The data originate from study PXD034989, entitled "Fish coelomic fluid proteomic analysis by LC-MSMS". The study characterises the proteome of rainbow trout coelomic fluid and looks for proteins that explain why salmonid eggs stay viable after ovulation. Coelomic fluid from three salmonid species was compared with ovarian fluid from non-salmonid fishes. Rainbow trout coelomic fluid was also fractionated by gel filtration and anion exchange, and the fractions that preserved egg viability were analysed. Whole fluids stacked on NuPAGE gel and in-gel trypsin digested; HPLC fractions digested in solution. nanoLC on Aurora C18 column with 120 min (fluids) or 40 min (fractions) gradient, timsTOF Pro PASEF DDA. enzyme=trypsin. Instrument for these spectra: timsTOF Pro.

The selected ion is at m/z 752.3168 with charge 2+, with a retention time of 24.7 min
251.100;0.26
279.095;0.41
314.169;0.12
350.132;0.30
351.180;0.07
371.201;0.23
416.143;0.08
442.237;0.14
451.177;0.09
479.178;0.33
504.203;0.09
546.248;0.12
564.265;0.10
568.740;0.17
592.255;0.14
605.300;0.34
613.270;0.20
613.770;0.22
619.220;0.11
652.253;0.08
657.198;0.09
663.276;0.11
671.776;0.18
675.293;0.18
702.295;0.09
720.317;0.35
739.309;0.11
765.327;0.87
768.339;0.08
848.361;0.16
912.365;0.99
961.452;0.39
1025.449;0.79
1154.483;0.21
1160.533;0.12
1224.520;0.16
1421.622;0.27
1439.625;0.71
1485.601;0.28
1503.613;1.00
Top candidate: YDAELM[Oxidation]C[Carbamidomethyl]YAHSK, very strong, 99%
Modifications: oxidation on M6 and carbamidomethylation on C7
Molecular formula: C64H94N16O22S2
Theoretical neutral mass: 1502.6170 Da
Mass error: +1.4 ppm
Backbone bonds with an ion: 8 of 11
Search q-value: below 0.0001
Order not fixed by the main ion series: Y1-D2, H10-K12
What each peak is:
  1503.613 p
  912.365 y7
  765.327 y6
  1025.449 y8
  279.095 b2
  961.452 y8-CH4SO
  720.317 p-CH4SO^2+
  605.300 y5
  479.178 b4
  350.132 b3
  251.100 a2
  371.201 y3
  613.770 y10^2+ isotope
  1154.483 y9
  613.270 y10^2+
  675.293 b6-CH4SO
  568.740 y9-H2O^2+
  848.361 y7-CH4SO
  592.255 b5
  442.237 y4
  314.169 int. AEL
  564.265 a5
  451.177 a4